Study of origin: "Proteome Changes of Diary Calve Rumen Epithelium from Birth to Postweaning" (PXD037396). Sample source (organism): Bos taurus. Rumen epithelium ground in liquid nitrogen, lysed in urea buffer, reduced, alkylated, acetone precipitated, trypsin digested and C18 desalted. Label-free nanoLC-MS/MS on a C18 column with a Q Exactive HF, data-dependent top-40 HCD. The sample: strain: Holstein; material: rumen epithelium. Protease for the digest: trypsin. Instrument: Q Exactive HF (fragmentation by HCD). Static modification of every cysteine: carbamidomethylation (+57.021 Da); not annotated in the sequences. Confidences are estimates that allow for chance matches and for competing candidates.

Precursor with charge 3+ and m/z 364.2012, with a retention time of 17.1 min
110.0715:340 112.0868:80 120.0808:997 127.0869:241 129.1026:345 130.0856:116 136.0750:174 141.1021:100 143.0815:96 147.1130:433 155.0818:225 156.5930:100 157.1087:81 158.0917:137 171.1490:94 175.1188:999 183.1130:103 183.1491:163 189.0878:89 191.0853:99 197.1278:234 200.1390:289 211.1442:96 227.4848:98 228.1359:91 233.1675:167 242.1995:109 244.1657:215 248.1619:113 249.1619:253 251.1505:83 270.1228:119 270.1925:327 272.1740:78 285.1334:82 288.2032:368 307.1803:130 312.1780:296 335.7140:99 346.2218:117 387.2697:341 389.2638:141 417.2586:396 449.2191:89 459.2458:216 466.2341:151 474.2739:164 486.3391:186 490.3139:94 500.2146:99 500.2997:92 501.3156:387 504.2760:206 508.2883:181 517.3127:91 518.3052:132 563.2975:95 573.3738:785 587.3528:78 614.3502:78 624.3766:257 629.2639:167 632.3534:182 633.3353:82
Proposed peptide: RIFTNFHR
Confidence in the match: 50%
Competing matches: RLFTNFHR (50%)
Observed mass: 1089.582 Da
Fragment annotation (first sequence):
mz,ion
175.1188,y1
312.1780,y2
156.5930,y2^2+
459.2458,y3
270.1925,b2
417.2586,b3
518.3052,b4
632.3534,b5
157.1087,y1-H2O
158.0917,y1-NH3
127.0869,b2-NH3^2+
500.2997,b4-H2O
242.1995,a2
389.2638,a3
490.3139,a4
110.0715,H immonium
112.0868,R-NH3 immonium
120.0808,F immonium